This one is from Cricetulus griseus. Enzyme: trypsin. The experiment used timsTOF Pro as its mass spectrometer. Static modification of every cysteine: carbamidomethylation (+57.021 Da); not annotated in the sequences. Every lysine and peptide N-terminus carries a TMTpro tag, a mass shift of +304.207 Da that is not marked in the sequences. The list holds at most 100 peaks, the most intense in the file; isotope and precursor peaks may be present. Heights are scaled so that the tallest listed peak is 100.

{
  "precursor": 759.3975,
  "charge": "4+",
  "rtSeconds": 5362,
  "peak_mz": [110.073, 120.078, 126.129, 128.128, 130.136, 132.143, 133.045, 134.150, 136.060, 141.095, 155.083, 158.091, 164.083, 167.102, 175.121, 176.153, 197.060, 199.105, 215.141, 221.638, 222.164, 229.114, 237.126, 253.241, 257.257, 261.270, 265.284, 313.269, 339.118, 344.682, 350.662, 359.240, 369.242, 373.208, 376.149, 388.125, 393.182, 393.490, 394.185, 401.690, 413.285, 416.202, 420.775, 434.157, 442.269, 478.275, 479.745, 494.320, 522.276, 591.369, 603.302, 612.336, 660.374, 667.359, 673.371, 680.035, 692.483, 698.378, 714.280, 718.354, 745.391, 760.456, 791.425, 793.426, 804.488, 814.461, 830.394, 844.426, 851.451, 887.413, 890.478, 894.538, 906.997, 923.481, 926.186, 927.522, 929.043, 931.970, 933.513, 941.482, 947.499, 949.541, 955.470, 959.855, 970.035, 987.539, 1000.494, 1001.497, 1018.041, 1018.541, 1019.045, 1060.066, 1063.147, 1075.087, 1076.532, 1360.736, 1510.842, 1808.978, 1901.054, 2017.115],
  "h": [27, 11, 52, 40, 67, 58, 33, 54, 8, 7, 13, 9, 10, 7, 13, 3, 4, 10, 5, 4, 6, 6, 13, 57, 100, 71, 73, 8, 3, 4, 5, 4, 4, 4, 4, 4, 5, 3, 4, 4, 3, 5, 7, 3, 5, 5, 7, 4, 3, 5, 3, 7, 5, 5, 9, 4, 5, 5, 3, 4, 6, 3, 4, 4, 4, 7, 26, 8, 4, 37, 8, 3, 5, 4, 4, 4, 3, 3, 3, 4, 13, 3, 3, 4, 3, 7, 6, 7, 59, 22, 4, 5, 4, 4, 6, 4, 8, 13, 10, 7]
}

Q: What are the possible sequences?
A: HCNNGIPENSKVEGPAFTDAIR - 99%

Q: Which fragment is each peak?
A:
  130.136 tag reporter
  1018.041 y16++
  132.143 tag reporter
  134.150 tag reporter
  126.129 tag reporter
  128.128 tag reporter
  887.413 b5
  110.073 imm(H)
  830.394 b4
  1018.541 y16++ 13C
  1808.978 y14
  947.499 y9
  175.121 y1
  120.078 imm(F)
  158.091 y1-NH3
  890.478 y8
  1001.497 b6 13C
  1000.494 b6
  1076.532 y10
  442.269 b1
  1019.045 y16++ 13C2
  793.426 y7
  359.240 y3
  221.638 b1++

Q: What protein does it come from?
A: Niban apoptosis regulator 2 (Niban2, A0A8C2M9G1), residues 193 to 214.

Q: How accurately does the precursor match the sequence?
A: The mass error is +0.7 ppm, as the calculated m/z is 759.3970.

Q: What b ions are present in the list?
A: b1, b4, b5 and b6.